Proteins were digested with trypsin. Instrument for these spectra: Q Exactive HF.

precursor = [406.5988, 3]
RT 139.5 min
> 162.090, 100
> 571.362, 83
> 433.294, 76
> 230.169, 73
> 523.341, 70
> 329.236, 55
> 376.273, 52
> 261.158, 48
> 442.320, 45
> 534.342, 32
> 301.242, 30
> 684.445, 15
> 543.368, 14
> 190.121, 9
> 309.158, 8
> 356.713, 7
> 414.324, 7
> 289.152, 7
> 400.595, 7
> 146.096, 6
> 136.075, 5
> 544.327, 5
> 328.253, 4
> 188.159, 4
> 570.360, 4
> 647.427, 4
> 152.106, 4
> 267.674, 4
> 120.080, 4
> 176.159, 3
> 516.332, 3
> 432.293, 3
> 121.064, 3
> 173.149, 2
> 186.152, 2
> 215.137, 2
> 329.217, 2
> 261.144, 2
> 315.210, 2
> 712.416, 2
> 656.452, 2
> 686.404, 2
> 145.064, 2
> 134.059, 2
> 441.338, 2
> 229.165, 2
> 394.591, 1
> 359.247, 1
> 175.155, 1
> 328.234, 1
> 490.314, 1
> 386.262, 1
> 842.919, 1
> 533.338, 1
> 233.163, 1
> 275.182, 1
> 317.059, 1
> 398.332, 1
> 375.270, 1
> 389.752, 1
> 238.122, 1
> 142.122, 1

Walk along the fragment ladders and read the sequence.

Precursor (3+) at m/z 406.5988: neutral mass 1216.775 Da.

From a start of water plus a proton (19.018), the y ions read from the C-terminal end:
y1 376.273: +357.255 = K(+229.16)
y2 433.294: +57.021 = G
y3 534.342: +101.048 = T
y4 647.427: +113.085 = L/I
From the last y ion up to MH+: 570.35 = a gap that this step does not resolve

Reading from the N-terminal end, the b series starts at a proton (1.007):
b1 329.236: +328.229 = V with the terminal +229.16
b2 442.320: +113.084 = L/I
b3 571.362: +129.042 = E
b4 684.445: +113.083 = L/I
Spacing between the final b ion and MH+ minus water: 515.33 = a gap that this step does not resolve

The matched peptide reads (+229.16)-VLELTGK(+229.16) and has a calculated mass of 1216.780 Da. Note that the steps do not separate L from I.

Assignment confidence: 98%
Fragment annotation: {"int LT": 215.137, "whole tag": 230.169, "y(3)^2": 267.674, "a(1)": 301.242, "y(4)-H2O^2": 315.210, "b(1)": 329.236, "y(1)-NH3": 359.247, "y(1)": 376.273, "prec-H2O^3": 400.595, "a(2)": 414.324, "y(2)": 433.294, "b(2)": 442.320, "y(3)-H2O": 516.332, "y(3)": 534.342, "a(3)": 543.368, "b(3)": 571.362, "y(4)": 647.427, "a(4)": 656.452, "b(4)": 684.445}